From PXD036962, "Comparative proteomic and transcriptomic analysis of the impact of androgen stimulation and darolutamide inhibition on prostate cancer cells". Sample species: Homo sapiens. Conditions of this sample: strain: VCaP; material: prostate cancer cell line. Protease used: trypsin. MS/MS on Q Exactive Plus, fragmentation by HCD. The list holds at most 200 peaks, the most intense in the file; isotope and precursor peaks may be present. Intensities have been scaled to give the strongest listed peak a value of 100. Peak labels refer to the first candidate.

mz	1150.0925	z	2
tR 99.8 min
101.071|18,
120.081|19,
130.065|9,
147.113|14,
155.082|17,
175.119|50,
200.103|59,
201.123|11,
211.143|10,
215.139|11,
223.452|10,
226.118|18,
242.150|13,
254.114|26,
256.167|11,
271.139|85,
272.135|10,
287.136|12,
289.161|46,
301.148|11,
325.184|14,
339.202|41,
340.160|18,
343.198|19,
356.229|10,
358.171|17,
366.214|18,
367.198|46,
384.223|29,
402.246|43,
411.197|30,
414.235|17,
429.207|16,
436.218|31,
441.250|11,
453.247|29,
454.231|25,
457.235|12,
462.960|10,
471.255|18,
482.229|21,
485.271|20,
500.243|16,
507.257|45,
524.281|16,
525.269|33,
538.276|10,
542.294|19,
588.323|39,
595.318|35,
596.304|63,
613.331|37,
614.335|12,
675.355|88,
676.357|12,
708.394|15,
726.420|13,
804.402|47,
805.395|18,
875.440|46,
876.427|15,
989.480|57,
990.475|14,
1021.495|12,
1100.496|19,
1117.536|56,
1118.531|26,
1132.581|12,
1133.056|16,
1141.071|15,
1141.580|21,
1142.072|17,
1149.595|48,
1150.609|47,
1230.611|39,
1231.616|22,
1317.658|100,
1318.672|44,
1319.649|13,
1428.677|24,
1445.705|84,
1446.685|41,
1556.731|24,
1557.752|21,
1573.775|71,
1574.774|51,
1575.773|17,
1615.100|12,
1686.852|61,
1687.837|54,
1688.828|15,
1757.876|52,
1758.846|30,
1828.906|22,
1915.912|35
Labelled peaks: 175.119 is y1+ +R; 289.161 is y2+ +N; 402.246 is y3+ +I; 588.323 is y4+ +W; 675.355 is y5+ +S; 804.402 is y6+ +E; 875.440 is y7+ +A; 989.480 is y8+ +N; 1117.536 is y9+ +Q; 1230.611 is y10+ +L; 1317.658 is y11+ +S; 1445.705 is y12+ +Q; 1573.775 is y13+ +Q; 1686.852 is y14+ +L; 1757.876 is y15+ +A; 1828.906 is y16+ +A; 200.103 is b2+ +QA; 271.139 is b3+ +A; 384.223 is b4+ +L; 471.255 is b5+ +S; 542.294 is b6+ +A; 613.331 is b7+ +A; 726.420 is b8+ +L; 272.135 is y2-NH3+; 1100.496 is y9-NH3+; 1428.677 is y12-NH3+; 1556.731 is y13-NH3+; 254.114 is b3-NH3+; 366.214 is b4-H2O+; 367.198 is b4-NH3+; 453.247 is b5-H2O+; 454.231 is b5-NH3+; 524.281 is b6-H2O+; 525.269 is b6-NH3+; 595.318 is b7-H2O+; 596.304 is b7-NH3+; 708.394 is b8-H2O+; 101.071 is a1+; 356.229 is a4+; 1141.071 is p-H2O++; 201.123 is int. LS; 242.150 is int. LQ; 256.167 is int. AAL; 343.198 is int. AALS; 614.335 is b7+ iso1; 676.357 is y5+ iso1; 990.475 is y8+ iso1; 1118.531 is y9+ iso1; 1141.580 is p-H2O++ iso1; 1142.072 is p-H2O++ iso2; 1231.616 is y10+ iso1; 1318.672 is y11+ iso1; 1574.774 is y13+ iso1; 1575.773 is y13+ iso2
Leading candidate: QAALSAALQQSLQNAESWINR
P(correct): 99%
Alternative assignments: -
PTMs: none
Formula: C98H159N31O33
Calculated monoisotopic mass: 2298.1717 Da
Share of listed intensity explained: 69%
Bonds covered: 19 of 20
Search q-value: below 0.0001
Protein match: Disco-interacting protein 2 homolog B (DIP2B, Q9P265)
Taxon: Homo sapiens
Neutral mass: 2298.170 Da
Stretches of unproven order: Q1-A2